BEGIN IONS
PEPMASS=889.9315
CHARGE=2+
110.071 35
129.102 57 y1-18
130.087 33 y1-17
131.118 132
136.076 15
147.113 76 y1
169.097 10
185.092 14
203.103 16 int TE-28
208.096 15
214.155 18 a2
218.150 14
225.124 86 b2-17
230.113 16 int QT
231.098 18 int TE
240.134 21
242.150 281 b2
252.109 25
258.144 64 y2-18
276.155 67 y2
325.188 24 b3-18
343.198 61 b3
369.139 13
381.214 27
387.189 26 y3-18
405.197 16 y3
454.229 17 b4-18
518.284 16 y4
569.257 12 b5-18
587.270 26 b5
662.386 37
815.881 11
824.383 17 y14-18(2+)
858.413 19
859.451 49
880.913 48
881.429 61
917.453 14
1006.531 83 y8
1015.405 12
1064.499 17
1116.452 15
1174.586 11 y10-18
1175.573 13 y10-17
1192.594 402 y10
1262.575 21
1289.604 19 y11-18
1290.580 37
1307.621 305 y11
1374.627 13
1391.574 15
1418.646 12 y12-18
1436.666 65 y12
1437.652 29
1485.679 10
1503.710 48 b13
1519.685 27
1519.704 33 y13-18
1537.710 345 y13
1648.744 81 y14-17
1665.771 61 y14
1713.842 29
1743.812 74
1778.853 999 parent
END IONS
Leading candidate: LQTEN(deam)GEFGRQLEEK (secure, 99%)
Elemental formula: C75H119N21O29 | Share of listed intensity explained: 80% | Residues whose order the peaks leave open: G6-E7, F8-Q11

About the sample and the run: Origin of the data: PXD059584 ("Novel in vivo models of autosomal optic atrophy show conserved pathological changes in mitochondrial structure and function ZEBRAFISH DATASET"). Sample species: Danio rerio. Sample details: material: larval heads. The digesting enzyme was trypsin. Spectra from Q Exactive. Charge deconvolution was applied to those fragments whose charge was readable.